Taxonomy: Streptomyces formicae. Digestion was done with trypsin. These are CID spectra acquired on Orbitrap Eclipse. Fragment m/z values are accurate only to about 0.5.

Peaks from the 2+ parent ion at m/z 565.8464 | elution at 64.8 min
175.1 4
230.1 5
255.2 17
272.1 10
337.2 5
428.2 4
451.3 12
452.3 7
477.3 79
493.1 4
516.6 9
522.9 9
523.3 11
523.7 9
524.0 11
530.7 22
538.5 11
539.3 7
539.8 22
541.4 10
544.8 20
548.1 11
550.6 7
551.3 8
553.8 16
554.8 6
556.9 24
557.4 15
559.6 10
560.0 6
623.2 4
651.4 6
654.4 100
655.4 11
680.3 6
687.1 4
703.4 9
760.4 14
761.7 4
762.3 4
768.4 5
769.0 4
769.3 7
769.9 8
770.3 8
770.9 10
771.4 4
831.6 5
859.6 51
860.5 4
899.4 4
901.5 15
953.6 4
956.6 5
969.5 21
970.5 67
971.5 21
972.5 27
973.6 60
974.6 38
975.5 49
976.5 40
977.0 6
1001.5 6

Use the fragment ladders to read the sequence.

The precursor, m/z 565.8464 with charge state 2+, has neutral mass 1129.678 Da.

Start at 19.018 (water plus a proton) and follow the y series from the C-terminus:
y1 175.1: +156.1 = R
y2 272.1: +97.0 = P
y? 428.2: +156.1 = a gap consistent with R, or G + V
y? 541.4: +113.2 = L/I
y? 654.4: +113.0 = L/I
y? 769.3: +114.9 = D
The gap from the last y ion to the whole peptide (MH+) is 361.4, which corresponds to G with the terminal +304.21

b series, reading in from the N-terminus, initial value a proton (1.007):
b2 477.3: +476.3 = a gap consistent with A + T, or D + G, after taking off the terminal +304.21
b4 703.4: +226.1 = a gap consistent with E + P, or L/I + L/I
b5 760.4: +57.0 = G
b6 859.6: +99.2 = V
b7 956.6: +97.0 = P
Subtract the last b ion from the whole peptide (MH+, less water): 156.1 = R

So the match is [TMTpro]-GDLLGVPR, and its mass works out to 1129.678 Da. The ladders do not distinguish L from I.

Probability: 99%
Peak assignments:
  654.4 y6
  477.3 b2
  859.6 b6
  556.9 prec-H2O++
  255.2 y2-NH3
  760.4 b5
  655.4 y6 iso1
  272.1 y2
  541.4 y5
  703.4 b4
  769.3 y7
  831.6 a6
  956.6 b7
  860.5 b6 iso1
  428.2 y4
  175.1 y1